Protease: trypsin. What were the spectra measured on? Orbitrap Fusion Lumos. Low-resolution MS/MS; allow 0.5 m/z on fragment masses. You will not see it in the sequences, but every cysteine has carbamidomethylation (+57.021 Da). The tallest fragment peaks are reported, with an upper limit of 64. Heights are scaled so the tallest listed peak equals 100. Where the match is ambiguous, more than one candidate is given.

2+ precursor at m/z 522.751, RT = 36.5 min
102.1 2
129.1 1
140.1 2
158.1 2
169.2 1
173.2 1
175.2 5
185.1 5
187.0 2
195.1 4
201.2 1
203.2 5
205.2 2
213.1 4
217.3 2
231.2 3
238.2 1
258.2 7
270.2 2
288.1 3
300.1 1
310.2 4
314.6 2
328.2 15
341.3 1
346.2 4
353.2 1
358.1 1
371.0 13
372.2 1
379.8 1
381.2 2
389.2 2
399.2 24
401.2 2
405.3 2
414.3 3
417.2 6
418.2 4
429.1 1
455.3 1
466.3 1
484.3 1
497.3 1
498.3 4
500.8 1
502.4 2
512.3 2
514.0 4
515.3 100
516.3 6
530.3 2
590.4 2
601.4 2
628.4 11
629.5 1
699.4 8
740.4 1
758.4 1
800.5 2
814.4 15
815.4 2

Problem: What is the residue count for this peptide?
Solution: A total of 10 residues.

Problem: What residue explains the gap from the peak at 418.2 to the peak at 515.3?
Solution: Here the gap is 97.1, a match for proline (P) with its residue mass of 97.1.

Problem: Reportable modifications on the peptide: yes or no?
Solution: Modifications to report: none.

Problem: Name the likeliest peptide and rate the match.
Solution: ETDALPGGER (confidence 0.99)

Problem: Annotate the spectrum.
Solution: 175.2 (y1), 418.2 (y4), 515.3 (y5), 258.2 (y5++), 628.4 (y6), 699.4 (y7), 814.4 (y8), 231.2 (b2), 346.2 (b3), 417.2 (b4), 158.1 (y1-NH3), 498.3 (y5-NH3), 213.1 (b2-H2O), 328.2 (b3-H2O), 399.2 (b4-H2O), 203.2 (a2), 389.2 (a4), 502.4 (a5), 514.0 (prec-H2O++), 516.3 (y5 isotope), 629.5 (y6 isotope), 815.4 (y8 isotope)

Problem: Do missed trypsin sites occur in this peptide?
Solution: Missed sites: 0.

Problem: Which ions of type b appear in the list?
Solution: b2, b3 and b4.

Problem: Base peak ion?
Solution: m/z 515.3 corresponds to y5, i.e. the last 5 residues (PGGER), charge 1+.